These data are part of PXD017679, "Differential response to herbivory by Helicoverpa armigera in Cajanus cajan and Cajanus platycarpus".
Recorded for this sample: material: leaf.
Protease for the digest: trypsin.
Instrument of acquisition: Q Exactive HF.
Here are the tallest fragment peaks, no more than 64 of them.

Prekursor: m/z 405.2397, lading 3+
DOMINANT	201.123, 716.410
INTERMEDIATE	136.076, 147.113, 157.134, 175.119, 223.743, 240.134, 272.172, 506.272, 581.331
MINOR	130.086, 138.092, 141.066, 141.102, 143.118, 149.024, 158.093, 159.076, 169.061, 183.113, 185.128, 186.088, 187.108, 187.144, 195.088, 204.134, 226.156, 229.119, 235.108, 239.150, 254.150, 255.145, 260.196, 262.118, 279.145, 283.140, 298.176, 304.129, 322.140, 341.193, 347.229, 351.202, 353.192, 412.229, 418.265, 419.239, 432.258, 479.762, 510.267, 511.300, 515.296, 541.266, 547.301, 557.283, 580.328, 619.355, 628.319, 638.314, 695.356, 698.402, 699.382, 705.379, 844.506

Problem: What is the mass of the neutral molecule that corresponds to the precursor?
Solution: 1212.697 Da, from (m/z − 1.00728) × 3.

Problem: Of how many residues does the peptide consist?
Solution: Residues: 11.

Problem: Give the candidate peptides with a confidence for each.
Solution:
1. ALGQKPLSFPR [confident, 99%]

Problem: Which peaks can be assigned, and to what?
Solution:
- a2, 157.134
- y1-NH3, 158.093
- y1, 175.119
- int LS-H2O, 183.113
- b2, 185.128
- int GQ, 186.088
- int LS, 201.123
- int KP, 226.156
- int SF, 235.108
- y2-NH3, 255.145
- y2, 272.172
- int PLS, 298.176
- y3, 419.239
- y4, 506.272
- b10-H2O++, 511.300
- y9++, 515.296
- y5, 619.355
- y6-H2O, 698.402
- y6-NH3, 699.382
- y6, 716.410
- y7, 844.506

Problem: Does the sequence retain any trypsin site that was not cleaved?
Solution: It has none.

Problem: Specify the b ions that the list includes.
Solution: b2.